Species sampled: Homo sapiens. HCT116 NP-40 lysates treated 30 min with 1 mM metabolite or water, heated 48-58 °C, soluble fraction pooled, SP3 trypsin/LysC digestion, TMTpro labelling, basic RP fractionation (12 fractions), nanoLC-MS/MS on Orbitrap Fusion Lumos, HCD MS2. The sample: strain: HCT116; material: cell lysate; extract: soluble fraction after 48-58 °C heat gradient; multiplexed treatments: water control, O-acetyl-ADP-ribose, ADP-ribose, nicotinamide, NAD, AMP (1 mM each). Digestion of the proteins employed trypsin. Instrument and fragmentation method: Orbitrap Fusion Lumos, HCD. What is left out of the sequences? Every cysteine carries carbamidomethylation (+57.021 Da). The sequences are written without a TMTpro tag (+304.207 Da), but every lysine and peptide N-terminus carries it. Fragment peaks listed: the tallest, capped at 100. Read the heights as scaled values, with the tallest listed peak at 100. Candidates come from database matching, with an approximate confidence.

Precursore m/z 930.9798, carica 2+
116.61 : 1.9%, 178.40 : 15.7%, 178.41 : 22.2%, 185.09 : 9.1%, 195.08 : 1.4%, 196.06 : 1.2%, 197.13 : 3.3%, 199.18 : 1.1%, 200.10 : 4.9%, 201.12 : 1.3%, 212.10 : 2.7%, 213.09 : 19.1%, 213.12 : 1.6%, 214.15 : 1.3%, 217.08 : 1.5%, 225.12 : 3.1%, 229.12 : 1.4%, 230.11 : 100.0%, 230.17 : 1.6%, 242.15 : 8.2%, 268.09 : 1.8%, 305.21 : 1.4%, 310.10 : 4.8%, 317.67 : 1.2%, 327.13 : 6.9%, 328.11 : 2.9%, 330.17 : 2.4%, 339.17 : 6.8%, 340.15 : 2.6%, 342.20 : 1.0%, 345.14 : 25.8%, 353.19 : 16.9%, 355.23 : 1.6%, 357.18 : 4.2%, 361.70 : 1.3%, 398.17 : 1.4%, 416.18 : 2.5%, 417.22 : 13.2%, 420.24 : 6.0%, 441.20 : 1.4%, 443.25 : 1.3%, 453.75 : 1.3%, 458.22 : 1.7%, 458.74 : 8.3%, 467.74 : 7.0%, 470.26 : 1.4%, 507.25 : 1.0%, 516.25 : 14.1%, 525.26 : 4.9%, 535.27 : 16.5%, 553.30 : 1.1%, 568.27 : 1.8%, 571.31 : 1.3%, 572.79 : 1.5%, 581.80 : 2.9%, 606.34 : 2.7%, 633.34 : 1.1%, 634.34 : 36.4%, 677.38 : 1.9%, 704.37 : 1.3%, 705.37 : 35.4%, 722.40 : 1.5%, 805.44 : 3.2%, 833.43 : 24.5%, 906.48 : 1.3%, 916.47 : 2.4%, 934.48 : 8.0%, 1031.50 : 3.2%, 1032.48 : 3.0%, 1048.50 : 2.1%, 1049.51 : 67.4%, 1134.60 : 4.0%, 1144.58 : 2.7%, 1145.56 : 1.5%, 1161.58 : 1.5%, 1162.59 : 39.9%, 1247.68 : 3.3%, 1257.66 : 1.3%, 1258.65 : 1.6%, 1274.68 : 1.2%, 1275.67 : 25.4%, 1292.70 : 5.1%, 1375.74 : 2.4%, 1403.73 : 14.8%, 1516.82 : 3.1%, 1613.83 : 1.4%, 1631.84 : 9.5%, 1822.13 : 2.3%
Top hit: DDVAQTDLLQIDPN
Confidence in the match: confident
Modified residues: only the fixed ones
Molecular formula: C73[13C]7H130N18[15N]2O30
Calculated mass: 1859.9437 Da
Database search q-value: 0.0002
Taxon: Homo sapiens
Observed mass: 1859.945 Da
Stretches of unproven order: P13-N14
Annotation: 230.11 is y2 | 1049.51 is b7 | 1162.59 is b8 | 634.34 is b3 | 705.37 is b4 | 345.14 is y3 | 1275.67 is b9 | 833.43 is b5 | 213.09 is y2-NH3 | 535.27 is b2 | 1403.73 is b10 | 1631.84 is b12 | 242.15 is int LQ | 934.48 is b6 | 327.13 is y3-H2O | 420.24 is b1 | 200.10 is int AQ | 357.18 is int QID | 1134.60 is a8 | 1247.68 is a9 | 1031.50 is b7-H2O | 805.44 is a5 | 1516.82 is b11 | 1032.48 is b7-NH3 | 328.11 is y3-NH3 | 606.34 is a3 | 1144.58 is b8-H2O | 212.10 is y2-H2O | 416.18 is int AQTD | 330.17 is int TDL | 1375.74 is a10 | 916.47 is b6-H2O | 677.38 is a4 | 568.27 is y5-H2O | 458.22 is y4 | 1258.65 is b9-NH3 | 355.23 is int LLQ | 1145.56 is b8-NH3 | 217.08 is int TD | 441.20 is y4-NH3 | 229.12 is int DL | 470.26 is int DLLQ | 305.21 is cleaved tag | 1613.83 is b12-H2O | 201.12 is int DL-CO | 906.48 is a6 | 443.25 is int TDLL | 1257.66 is b9-H2O | 214.15 is int LQ-CO | 342.20 is int DLL